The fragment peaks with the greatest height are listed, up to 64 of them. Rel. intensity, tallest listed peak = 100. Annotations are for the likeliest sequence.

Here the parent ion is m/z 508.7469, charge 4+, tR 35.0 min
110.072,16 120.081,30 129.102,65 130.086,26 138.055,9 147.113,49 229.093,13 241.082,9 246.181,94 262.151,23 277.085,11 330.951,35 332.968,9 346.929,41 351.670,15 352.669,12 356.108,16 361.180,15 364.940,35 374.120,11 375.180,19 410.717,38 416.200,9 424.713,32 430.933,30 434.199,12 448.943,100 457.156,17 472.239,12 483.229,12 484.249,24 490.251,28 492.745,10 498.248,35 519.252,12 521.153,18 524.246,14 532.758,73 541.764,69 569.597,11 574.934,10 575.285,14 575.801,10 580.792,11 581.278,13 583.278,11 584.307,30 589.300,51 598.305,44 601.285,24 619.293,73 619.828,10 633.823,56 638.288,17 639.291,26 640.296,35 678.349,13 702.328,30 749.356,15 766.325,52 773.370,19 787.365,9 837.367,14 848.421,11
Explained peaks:
147.113,y1 +K
246.181,y2 +V
490.251,y4 +ED
619.293,y5 +E
766.325,y6 +M[Oxidation]
837.367,y7 +A
749.356,b6
375.180,b6(2+)
848.421,b7 +V
424.713,b7(2+)
498.248,b8(2+) +F
541.764,b9(2+) +S
598.305,b10(2+) +L
633.823,b11(2+) +A
129.102,y1-H2O
130.086,y1-NH3
472.239,y4-H2O
601.285,y5-H2O
773.370,y7-CH4SO
702.328,y12-NH3(2+)
416.200,b7-NH3(2+)
532.758,b9-H2O(2+)
589.300,b10-H2O(2+)
492.745,precursor-CH4SO(4+)
277.085,M[Oxidation]E internal
356.108,EED-H2O internal
374.120,EED internal
521.153,M[Oxidation]EED internal
110.072,H immonium
120.081,F immonium
Proposed peptide: KMSHQHVFSLAM[Oxidation]EEDVK - 99%
PTMs: oxidation on M12
From protein: Zinc finger protein 704 (ZNF704, Q6ZNC4)
Taxon: Homo sapiens
Neutral mass: 2030.958 Da
Order not shown by the fragments: K1-H6, E14-D15

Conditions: The sample is from Homo sapiens. Proteolysis: trypsin. Fragmentation used: HCD.